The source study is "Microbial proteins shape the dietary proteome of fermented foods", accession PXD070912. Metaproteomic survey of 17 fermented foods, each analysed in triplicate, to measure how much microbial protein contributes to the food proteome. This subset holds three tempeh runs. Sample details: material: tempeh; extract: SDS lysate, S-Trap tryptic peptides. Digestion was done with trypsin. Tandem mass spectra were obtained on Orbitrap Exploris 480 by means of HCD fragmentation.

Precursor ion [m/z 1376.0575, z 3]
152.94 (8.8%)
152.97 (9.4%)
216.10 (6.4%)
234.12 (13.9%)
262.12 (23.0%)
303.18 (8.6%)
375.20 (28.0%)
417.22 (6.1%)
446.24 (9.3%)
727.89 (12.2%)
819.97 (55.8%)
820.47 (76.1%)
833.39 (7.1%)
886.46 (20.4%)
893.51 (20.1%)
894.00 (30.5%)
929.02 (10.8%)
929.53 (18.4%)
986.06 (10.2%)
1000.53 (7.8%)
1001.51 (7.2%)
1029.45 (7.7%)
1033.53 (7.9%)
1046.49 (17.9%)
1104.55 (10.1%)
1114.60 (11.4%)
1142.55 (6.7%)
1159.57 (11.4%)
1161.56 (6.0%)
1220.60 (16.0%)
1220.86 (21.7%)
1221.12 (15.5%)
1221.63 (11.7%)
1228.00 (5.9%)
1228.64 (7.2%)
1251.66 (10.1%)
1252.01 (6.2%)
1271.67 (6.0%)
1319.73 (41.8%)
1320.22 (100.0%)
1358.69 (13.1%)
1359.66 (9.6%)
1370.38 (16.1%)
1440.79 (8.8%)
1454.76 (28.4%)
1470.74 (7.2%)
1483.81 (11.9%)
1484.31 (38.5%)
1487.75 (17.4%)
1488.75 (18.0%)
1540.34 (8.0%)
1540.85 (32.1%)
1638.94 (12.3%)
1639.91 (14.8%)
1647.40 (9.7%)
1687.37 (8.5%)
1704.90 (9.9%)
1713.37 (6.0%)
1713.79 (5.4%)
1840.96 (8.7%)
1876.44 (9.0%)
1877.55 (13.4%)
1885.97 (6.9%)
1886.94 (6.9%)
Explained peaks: 303.18 -> y2 +QR, 417.22 -> y3 +N, 1638.94 -> y15, 819.97 -> y15++, 893.51 -> y16++ +F, 929.02 -> y17++ +A, 1114.60 -> y20++ +Q(+0.98)EL, 1271.67 -> y23++ +SQV, 1320.22 -> y24++ +P, 1440.79 -> y26++ +QI, 1484.31 -> y27++ +S, 1540.85 -> y28++ +I, 1647.40 -> y30++ +NV, 1704.90 -> y31++ +D, 1840.96 -> y34++ +GSQ, 262.12 -> b2 +NF, 375.20 -> b3 +L, 446.24 -> b4 +A, 833.39 -> b8, 1046.49 -> b10 +NV, 1159.57 -> b11 +I, 1487.75 -> b14 +SQI, 1029.45 -> b10-NH3, 1142.55 -> b11-NH3, 1470.74 -> b14-NH3, 234.12 -> a2, 1370.38 -> precursor-NH3+++, 216.10 -> internal SQ, 820.47 -> y15++ M+1, 894.00 -> y16++ M+1, 929.53 -> y17++ M+1, 1488.75 -> b14 M+1
Proposed peptides:
- NFLAGSQDNVISQIPSQVQ(+0.98)ELAFPGSAQAVEKLLKNQR - 35%
- NFLAGSQDNVISQIPSQVQELAFPGSAQ(+0.98)AVEKLLKNQR - 25%
- NFLAGSQDNVISQIPSQ(+0.98)VQELAFPGSAQAVEKLLKNQR - 5%
- NFLAGSQDNVISQIPSQVQELAFPGSAQAVEKLLKN(+0.98)QR - 5%
The site of the modification is ambiguous.
Measured neutral mass: 4125.151 Da